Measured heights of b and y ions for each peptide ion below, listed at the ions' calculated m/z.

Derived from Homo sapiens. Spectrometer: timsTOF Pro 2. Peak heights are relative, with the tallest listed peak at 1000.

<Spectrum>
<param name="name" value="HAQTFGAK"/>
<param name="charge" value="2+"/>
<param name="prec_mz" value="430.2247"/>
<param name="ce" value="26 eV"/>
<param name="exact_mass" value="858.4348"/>
<mz_array>218.150 275.171 337.162 422.240 438.210 523.287 585.278 642.299 651.346 713.337 722.383</mz_array>
<intensity_array>670 680 437 524 505 631 311 563 223 1000 408</intensity_array>
<annotation>"y2" "y3" "b3" "y4" "b4" "y5" "b5" "b6" "y6" "b7" "y7"</annotation>
</Spectrum>

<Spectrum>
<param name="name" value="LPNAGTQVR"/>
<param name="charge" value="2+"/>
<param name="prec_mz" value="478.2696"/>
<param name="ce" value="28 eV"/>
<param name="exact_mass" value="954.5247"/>
<mz_array>211.144 274.187 325.187 396.224 402.246 453.246 503.294 554.293 560.315 631.352 745.395 781.420 842.448</mz_array>
<intensity_array>130 63 107 83 81 102 112 115 288 340 1000 113 122</intensity_array>
<annotation>"b2" "y2" "b3" "b4" "y3" "b5" "y4" "b6" "y5" "y6" "y7" "b8" "y8"</annotation>
</Spectrum>

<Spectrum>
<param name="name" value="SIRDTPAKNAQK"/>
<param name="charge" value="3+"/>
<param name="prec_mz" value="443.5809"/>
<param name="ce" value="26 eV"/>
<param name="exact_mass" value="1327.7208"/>
<mz_array>236.629 275.171 287.153 294.677 330.195 335.680 346.208 357.224 378.722 429.246 435.246 460.251 472.251 486.759 492.267 527.786 564.810 573.299 588.346 591.815 621.352 659.383 670.352 741.389 756.436 857.484 869.484 972.511 983.527 1054.564</mz_array>
<intensity_array>52 153 73 95 49 73 152 132 36 182 54 320 336 46 175 346 60 1000 401 76 78 336 94 636 98 59 220 22 48 47</intensity_array>
<annotation>"b4++" "y2" "b5++" "y5++" "y6++" "b6++" "y3" "b3" "y7++" "y8++" "b8++" "y4" "b4" "y9++" "b9++" "b10++" "y10++" "b5" "y5" "b11++" "y11++" "y6" "b6" "b7" "y7" "y8" "b8" "y9" "b9" "b10"</annotation>
</Spectrum>